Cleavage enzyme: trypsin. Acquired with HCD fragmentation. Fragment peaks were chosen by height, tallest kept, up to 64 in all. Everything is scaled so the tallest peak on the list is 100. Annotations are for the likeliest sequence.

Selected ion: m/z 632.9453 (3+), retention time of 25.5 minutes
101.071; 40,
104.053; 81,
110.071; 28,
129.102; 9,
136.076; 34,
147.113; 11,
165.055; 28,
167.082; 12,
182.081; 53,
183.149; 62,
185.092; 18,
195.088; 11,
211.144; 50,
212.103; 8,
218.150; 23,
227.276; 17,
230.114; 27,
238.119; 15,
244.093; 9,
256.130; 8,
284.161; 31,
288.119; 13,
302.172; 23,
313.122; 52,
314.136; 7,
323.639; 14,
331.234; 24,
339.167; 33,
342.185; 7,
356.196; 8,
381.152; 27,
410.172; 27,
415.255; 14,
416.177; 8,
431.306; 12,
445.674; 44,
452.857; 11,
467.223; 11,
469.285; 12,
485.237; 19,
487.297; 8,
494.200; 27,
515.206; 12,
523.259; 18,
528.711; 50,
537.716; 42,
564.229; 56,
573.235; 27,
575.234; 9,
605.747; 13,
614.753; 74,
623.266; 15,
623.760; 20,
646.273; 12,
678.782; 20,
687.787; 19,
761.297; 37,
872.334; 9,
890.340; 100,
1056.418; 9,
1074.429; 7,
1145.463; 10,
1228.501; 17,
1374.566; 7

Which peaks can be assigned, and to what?
182.081 y1; 313.122 y2; 523.259 y4; 195.088 b2; 575.234 b5; 288.119 b5++; 646.273 b6; 323.639 b6++; 761.297 b7; 381.152 b7++; 890.340 b8; 445.674 b8++; 494.200 b9++; 1074.429 b10; 537.716 b10++; 1145.463 b11; 573.235 b11++; 623.760 b12++; 1374.566 b13; 687.787 b13++; 314.136 b3-H2O; 872.334 b8-H2O; 1056.418 b10-H2O; 528.711 b10-H2O++; 564.229 b11-H2O++; 1228.501 b12-H2O; 614.753 b12-H2O++; 678.782 b13-H2O++; 167.082 int(PS-H2O); 183.149 int(PL-CO); 185.092 int(PS); 211.144 int(PL); 212.103 int(TQ-H2O); 230.114 int(TQ); 238.119 int(PSA-H2O); 244.093 int(NE); 256.130 int(PSA); 342.185 int(PLM); 485.237 int(PSATQ); 101.071 Q immonium; 104.053 M immonium; 110.071 H immonium; 136.076 Y immonium

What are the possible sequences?
* HGHNEADEPSATQPLMY [0.99]